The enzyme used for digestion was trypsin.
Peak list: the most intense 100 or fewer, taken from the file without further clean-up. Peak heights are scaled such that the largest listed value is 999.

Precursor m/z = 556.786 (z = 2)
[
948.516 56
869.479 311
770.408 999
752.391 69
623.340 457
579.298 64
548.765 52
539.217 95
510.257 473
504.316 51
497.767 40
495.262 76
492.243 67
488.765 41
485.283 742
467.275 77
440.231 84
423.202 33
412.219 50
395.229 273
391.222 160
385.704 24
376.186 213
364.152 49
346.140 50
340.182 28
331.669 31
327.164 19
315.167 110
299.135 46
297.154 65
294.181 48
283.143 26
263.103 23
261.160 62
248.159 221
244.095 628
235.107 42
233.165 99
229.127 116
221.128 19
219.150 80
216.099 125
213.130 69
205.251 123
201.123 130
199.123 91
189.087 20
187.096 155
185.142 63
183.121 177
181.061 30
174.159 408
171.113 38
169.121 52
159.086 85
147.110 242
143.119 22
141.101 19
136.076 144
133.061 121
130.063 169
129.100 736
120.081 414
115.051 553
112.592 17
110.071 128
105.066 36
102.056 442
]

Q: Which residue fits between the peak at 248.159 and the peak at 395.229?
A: Gap: 147.070 | Match: phenylalanine (F) | Residue mass: 147.068

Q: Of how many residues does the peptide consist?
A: A total of 10 residues.

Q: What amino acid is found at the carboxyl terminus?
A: Lysine, symbol K.

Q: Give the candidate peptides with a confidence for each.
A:
  GGEVFIDFTK (firm, 99%)

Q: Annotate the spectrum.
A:
- 102.056: imm(E)
- 115.051: b2
- 120.081: imm(F)
- 147.110: y1
- 216.099: a3
- 233.165: internal FI-CO
- 235.107: internal DF-CO
- 244.095: b3
- 248.159: y2
- 261.160: internal FI
- 263.103: internal DF
- 346.140: internal DFT-H2O
- 364.152: internal DFT
- 376.186: internal EVF
- 385.704: y6^2+
- 395.229: y3
- 492.243: y4-H2O
- 510.257: y4
- 623.340: y5
- 752.391: y6-H2O
- 770.408: y6
- 869.479: y7

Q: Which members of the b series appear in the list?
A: b2 and b3.

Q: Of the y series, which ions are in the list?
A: y1, y2, y3, y4, y5, y6 and y7.

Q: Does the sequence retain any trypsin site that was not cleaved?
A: Zero missed sites.